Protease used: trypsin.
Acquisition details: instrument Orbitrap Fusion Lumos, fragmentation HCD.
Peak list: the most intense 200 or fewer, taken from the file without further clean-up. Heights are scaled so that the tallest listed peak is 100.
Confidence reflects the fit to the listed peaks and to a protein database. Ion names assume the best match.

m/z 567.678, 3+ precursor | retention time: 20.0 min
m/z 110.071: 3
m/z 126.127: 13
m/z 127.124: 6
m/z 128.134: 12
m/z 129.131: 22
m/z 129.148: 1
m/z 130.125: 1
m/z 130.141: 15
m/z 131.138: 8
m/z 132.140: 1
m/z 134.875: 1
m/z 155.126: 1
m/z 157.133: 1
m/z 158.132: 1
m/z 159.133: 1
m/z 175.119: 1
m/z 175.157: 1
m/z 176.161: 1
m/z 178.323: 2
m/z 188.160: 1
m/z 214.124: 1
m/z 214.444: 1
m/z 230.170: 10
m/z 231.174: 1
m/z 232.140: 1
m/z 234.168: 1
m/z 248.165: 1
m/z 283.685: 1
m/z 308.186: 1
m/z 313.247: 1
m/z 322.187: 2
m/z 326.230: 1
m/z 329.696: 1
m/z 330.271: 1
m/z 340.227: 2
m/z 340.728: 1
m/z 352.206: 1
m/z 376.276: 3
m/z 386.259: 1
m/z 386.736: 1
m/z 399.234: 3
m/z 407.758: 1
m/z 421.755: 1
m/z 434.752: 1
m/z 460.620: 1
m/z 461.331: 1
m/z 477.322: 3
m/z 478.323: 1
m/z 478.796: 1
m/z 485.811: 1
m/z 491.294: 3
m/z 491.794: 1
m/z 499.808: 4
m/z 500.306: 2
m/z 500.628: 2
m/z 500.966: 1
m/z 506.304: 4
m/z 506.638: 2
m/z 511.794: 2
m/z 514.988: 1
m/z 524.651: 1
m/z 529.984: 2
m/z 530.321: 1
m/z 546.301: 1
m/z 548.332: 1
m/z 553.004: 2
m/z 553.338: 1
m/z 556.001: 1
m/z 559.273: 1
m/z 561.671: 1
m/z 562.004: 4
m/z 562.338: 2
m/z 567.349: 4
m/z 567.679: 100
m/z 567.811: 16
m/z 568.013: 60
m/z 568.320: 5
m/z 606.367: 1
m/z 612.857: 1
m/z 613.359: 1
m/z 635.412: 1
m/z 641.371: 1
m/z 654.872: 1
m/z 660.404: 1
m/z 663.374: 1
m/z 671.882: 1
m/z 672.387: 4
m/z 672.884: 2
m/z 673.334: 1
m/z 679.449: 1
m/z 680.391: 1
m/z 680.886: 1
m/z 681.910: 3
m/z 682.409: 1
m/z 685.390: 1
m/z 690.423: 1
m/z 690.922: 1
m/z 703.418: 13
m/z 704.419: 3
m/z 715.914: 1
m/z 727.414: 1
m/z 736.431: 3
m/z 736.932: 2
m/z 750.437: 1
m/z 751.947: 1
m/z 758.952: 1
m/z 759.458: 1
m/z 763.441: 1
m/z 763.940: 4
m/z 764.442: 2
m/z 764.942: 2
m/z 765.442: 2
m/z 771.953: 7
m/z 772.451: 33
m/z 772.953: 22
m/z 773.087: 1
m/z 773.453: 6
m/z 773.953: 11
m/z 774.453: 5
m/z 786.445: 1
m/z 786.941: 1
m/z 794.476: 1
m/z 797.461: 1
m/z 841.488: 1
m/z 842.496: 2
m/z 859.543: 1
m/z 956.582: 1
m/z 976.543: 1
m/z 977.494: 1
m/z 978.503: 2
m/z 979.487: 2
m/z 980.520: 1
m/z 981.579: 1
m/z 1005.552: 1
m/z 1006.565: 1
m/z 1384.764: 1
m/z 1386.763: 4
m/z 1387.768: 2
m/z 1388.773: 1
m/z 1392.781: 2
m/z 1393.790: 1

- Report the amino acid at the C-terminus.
  Lysine, written K.

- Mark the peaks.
  y1 at 376.276, y2 at 477.322, y3 at 606.367, y4 at 703.418, y4²⁺ at 352.206, y6²⁺ at 511.794, y7²⁺ at 690.423, y7³⁺ at 460.620, y8²⁺ at 758.952, y8³⁺ at 506.304, y9²⁺ at 794.476, y9³⁺ at 529.984, b3 at 322.187, b4 at 679.449, b4²⁺ at 340.227, b5 at 842.496, b5²⁺ at 421.755, b6²⁺ at 499.808, b7²⁺ at 548.332, b8²⁺ at 612.857, b9²⁺ at 663.374, y6-NH3 at 1005.552, y7-NH3²⁺ at 681.910, y8-NH3²⁺ at 750.437, b6-NH3 at 981.579, b6-NH3²⁺ at 491.294, b9-NH3²⁺ at 654.872, a2 at 157.133, precursor-H2O³⁺ at 561.671, precursor-NH3³⁺ at 562.004, precursor³⁺ at 567.679, imm. H at 110.071, whole tag at 230.170, tag reporter at 126.127, tag reporter at 127.124, tag reporter at 128.134, tag reporter at 129.131, tag reporter at 130.141, tag reporter at 131.138, tag reporter 13C at 132.140, whole tag 13C at 231.174, b4²⁺ 13C at 340.728, y2 13C at 478.323, b6-NH3²⁺ 13C at 491.794, b6²⁺ 13C at 500.306, y8³⁺ 13C at 506.638, y9³⁺ 13C at 530.321, precursor-NH3³⁺ 13C at 562.338, precursor³⁺ 13C at 568.013, b8²⁺ 13C at 613.359, y7-NH3²⁺ 13C at 682.409, y7²⁺ 13C at 690.922, y4 13C at 704.419, y8²⁺ 13C at 759.458

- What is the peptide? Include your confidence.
  1. LAHK(+229.16)YRPETK(+229.16), almost certain, 99%